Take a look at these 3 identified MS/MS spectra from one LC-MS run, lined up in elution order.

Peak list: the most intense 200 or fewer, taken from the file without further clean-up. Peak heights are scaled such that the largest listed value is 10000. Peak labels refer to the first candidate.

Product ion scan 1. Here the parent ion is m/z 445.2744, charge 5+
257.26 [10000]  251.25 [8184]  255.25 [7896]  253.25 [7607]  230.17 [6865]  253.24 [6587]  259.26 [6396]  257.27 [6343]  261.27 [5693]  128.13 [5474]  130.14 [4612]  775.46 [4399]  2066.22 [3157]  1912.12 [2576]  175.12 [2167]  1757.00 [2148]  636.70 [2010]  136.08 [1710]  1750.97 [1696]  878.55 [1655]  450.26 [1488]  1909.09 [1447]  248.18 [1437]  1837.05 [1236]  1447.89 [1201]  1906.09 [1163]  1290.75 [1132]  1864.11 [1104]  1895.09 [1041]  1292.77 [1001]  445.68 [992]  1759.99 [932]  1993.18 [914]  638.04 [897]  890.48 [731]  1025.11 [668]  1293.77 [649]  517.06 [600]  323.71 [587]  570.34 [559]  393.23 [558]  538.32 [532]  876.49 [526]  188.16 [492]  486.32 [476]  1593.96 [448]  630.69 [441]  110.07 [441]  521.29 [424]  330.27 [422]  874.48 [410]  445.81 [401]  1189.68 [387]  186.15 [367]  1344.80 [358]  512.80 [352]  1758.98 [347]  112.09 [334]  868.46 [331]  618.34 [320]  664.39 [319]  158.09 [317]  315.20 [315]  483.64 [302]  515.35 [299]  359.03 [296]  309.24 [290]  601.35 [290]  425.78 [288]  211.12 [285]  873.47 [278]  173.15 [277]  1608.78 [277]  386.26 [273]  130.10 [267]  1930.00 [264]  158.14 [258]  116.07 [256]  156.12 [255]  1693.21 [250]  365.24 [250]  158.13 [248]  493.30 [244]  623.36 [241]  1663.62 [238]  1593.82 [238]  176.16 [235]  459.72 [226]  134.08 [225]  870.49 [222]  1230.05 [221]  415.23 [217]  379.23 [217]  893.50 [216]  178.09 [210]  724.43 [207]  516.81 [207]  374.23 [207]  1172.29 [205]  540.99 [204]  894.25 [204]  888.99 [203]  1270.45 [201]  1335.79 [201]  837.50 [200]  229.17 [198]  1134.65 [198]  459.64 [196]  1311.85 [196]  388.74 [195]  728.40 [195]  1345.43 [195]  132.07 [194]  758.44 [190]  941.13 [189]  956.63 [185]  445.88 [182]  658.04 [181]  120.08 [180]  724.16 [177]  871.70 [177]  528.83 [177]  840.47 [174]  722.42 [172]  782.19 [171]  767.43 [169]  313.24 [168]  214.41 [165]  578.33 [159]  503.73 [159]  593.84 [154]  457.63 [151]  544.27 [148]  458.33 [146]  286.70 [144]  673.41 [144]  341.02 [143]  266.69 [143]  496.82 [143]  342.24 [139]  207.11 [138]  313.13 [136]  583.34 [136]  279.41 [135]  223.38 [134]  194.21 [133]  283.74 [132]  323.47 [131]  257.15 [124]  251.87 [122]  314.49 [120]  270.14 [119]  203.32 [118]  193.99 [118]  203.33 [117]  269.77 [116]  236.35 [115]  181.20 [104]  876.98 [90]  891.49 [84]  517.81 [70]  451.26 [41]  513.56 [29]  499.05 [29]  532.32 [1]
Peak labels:
| m/z | ion |
|---|---|
| 175.12 | y1 +R |
| 266.69 | y2²⁺ +K[+229.1629] |
| 323.71 | y3²⁺ +N |
| 775.46 | y4 +E |
| 890.48 | y5 +D |
| 1344.80 | y7 +PK[+229.1629] |
| 393.23 | b1 +[+229.1629]-Y |
| 450.26 | b2 +G |
| 521.29 | b3 +A |
| 878.55 | b4 +K[+229.1629] |
| 1447.89 | b7 +PK[+229.1629]D |
| 158.09 | y1-NH3 |
| 515.35 | y2-NH3 |
| 315.20 | y3-NH3²⁺ |
| 758.44 | y4-NH3 |
| 379.23 | y4-H2O²⁺ |
| 873.47 | y5-NH3 |
| 664.39 | y7-NH3²⁺ |
| 365.24 | a1 |
| 493.30 | a3 |
| 112.09 | R-NH3 immonium |
| 136.08 | Y immonium |
| 230.17 | cleaved tag |
| 128.13 | reporter ion |
| 130.14 | reporter ion |
| 451.26 | b2 M+1 |
| 891.49 | y5 M+1 |
Rank 1: [+229.1629]-YGAK[+229.1629]PK[+229.1629]DENK[+229.1629]R, strong
Stretches of unproven order: P5-K6

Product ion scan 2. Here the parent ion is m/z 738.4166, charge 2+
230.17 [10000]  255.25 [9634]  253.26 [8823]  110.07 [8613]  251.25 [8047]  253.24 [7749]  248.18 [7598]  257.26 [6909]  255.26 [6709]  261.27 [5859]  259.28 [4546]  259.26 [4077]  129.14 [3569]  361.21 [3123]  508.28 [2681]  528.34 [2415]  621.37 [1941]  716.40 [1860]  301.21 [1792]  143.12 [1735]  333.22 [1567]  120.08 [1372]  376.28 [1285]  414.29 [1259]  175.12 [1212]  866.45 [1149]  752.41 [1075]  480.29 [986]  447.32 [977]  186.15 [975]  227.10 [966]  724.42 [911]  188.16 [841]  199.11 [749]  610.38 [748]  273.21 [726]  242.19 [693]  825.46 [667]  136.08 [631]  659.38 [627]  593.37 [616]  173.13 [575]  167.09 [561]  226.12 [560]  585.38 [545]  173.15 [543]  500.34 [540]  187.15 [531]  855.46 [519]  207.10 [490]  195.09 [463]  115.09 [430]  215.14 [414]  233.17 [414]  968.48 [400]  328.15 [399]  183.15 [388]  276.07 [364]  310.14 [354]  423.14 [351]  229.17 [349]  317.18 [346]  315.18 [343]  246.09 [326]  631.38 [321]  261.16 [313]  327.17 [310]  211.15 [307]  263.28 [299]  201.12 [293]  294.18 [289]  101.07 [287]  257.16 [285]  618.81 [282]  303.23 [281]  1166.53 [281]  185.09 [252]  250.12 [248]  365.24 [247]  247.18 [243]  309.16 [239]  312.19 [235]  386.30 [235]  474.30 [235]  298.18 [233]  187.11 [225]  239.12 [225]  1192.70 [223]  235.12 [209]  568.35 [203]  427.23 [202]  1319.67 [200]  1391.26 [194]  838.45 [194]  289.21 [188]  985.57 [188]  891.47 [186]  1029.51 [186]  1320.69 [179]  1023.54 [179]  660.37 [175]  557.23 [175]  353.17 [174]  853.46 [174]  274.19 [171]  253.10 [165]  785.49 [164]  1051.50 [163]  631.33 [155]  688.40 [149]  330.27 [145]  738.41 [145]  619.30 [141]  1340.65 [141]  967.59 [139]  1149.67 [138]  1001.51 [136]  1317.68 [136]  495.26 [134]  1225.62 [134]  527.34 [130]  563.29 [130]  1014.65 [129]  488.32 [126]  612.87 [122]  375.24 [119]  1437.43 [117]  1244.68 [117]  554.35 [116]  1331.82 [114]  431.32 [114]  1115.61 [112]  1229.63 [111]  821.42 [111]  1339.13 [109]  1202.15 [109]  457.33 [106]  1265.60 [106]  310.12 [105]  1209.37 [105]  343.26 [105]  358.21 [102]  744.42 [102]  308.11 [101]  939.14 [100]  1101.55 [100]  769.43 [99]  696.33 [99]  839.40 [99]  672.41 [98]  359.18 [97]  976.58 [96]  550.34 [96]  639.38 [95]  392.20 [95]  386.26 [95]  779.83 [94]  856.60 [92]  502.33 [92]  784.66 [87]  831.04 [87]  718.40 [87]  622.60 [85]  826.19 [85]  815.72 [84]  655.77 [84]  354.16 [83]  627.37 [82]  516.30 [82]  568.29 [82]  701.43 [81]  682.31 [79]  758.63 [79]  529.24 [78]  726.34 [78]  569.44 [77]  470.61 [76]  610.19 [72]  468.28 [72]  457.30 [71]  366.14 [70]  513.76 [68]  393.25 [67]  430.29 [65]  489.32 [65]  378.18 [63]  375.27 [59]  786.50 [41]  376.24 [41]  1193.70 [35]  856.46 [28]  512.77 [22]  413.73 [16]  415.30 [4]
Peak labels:
| m/z | ion |
|---|---|
| 376.28 | y1 +K[+229.1629] |
| 447.32 | y2 +A |
| 610.38 | y3 +Y |
| 724.42 | y4 +N |
| 855.46 | y5 +M |
| 1115.61 | y7 +FL |
| 361.21 | b1 +[+229.1629]-M |
| 508.28 | b2 +F |
| 621.37 | b3 +L |
| 752.41 | b4 +M |
| 866.45 | b5 +N |
| 1029.51 | b6 +Y |
| 430.29 | y2-NH3 |
| 333.22 | a1 |
| 480.29 | a2 |
| 593.37 | a3 |
| 838.45 | a5 |
| 1001.51 | a6 |
| 120.08 | F immonium |
| 136.08 | Y immonium |
| 230.17 | cleaved tag |
| 129.14 | reporter ion |
| 856.46 | y5 M+1 |
Rank 1: [+229.1629]-MFLMNYAK[+229.1629], strong
Stretches of unproven order: none

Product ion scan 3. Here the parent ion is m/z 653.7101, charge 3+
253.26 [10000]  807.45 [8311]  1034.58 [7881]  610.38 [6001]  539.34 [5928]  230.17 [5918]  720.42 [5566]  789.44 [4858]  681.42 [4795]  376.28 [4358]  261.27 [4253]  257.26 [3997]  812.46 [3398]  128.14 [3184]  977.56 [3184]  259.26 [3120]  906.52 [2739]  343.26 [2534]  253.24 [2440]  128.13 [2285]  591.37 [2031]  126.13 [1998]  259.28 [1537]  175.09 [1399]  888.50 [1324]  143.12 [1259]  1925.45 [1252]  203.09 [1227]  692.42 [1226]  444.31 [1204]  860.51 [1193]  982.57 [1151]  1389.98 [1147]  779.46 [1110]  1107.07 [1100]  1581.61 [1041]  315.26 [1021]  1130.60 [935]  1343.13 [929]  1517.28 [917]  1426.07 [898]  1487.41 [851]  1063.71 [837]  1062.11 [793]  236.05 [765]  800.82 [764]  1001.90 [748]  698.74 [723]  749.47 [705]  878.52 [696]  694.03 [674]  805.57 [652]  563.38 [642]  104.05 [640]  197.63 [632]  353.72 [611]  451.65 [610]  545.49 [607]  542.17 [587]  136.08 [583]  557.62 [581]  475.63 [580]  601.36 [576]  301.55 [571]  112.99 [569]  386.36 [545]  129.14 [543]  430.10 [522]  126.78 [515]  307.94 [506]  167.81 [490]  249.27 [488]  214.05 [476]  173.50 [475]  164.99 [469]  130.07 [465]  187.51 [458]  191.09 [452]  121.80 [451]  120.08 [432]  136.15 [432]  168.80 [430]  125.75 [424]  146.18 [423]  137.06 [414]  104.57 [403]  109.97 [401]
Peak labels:
| m/z | ion |
|---|---|
| 376.28 | y1 +K[+229.1629] |
| 539.34 | y2 +Y |
| 610.38 | y3 +A |
| 681.42 | y4 +A |
| 812.46 | y5 +M |
| 982.57 | y7 +GI |
| 343.26 | b1 +[+229.1629]-I |
| 444.31 | b2 +T |
| 591.37 | b3 +F |
| 720.42 | b4 +E |
| 807.45 | b5 +S |
| 906.52 | b6 +V |
| 977.56 | b7 +A |
| 1034.58 | b8 +G |
| 789.44 | b5-H2O |
| 888.50 | b6-H2O |
| 315.26 | a1 |
| 563.38 | a3 |
| 692.42 | a4 |
| 779.46 | a5 |
| 878.52 | a6 |
| 175.09 | internal MA-CO |
| 203.09 | internal MA |
| 104.05 | M immonium |
| 120.08 | F immonium |
| 136.08 | Y immonium |
| 230.17 | cleaved tag |
| 126.13 | reporter ion |
| 128.13 | reporter ion |
| 128.14 | reporter ion |
| 129.14 | reporter ion |
Rank 1: [+229.1629]-ITFESVAGIMAAYK[+229.1629], very strong
Stretches of unproven order: none

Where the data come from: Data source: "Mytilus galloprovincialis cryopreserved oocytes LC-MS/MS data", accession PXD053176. Biological source: Mytilus galloprovincialis. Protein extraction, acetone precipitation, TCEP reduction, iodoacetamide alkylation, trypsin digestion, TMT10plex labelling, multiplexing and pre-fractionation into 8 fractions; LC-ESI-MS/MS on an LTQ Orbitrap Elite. Sample conditions: material: oocytes; multiplexed conditions: seawater control, DMSO 1.5 M, ethylene glycol 1.5 M, each cryoprotectant with flash freezing or monitored slow freezing; fraction: 8. Protease used: trypsin. Instrument = LTQ Orbitrap Elite.